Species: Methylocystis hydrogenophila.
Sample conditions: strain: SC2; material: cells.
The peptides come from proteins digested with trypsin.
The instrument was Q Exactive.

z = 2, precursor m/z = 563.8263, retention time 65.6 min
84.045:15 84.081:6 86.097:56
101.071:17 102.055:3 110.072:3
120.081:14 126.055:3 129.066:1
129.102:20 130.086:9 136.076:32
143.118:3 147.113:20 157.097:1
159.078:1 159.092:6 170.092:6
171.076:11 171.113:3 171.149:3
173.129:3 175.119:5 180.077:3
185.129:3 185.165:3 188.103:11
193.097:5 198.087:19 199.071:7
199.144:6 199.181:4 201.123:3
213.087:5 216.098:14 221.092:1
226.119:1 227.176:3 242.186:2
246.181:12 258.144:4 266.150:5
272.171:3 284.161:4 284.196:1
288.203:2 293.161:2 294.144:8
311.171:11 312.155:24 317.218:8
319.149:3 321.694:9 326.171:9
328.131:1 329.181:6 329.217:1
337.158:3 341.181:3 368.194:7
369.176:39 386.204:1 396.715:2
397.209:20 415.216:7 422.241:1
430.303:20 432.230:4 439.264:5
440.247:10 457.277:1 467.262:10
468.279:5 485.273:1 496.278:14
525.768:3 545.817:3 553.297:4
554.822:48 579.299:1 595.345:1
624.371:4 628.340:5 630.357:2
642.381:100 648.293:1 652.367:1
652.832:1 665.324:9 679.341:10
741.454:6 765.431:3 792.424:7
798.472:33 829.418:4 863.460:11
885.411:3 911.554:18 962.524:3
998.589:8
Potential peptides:
  QSLGVPDLAVK [99%]
PTMs: none; Molecular formula: C50H87N13O16; Monoisotopic mass: 1125.6394 Da; Precursor mass error: -1.2 ppm; Bond coverage: 9 of 10; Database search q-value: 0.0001; Neutral mass: 1125.638 Da
Fragment assignments: [(642.38, "y6"), (86.10, "immonium L/I"), (554.82, "precursor-H2O++"), (369.18, "b4-NH3"), (798.47, "y8"), (312.16, "b3-NH3"), (147.11, "y1"), (397.21, "int PDLA"), (430.30, "y4"), (129.10, "y1-H2O"), (198.09, "b2-H2O"), (911.55, "y9"), (101.07, "a1"), (84.05, "immonium Q-NH3"), (496.28, "int PDLAV"), (216.10, "b2"), (246.18, "y2"), (188.10, "a2"), (863.46, "b9-H2O"), (311.17, "b3-H2O"), (467.26, "b5-H2O"), (679.34, "b7-H2O"), (130.09, "y1-NH3"), (326.17, "int PDL"), (321.69, "y6++"), (317.22, "y3"), (998.59, "y10"), (199.07, "b2-NH3"), (368.19, "b4-H2O"), (792.42, "b8-H2O"), (84.08, "immonium K-NH3"), (741.45, "y7"), (329.18, "b3"), (213.09, "int PD"), (258.14, "int SLG"), (624.37, "y6-H2O"), (171.11, "int LG"), (201.12, "int SL"), (143.12, "int LG-CO"), (173.13, "int SL-CO"), (962.52, "b10-H2O"), (185.13, "int LA"), (457.28, "a5"), (284.20, "int LAV"), (157.10, "int GV"), (386.20, "b4"), (485.27, "b5")]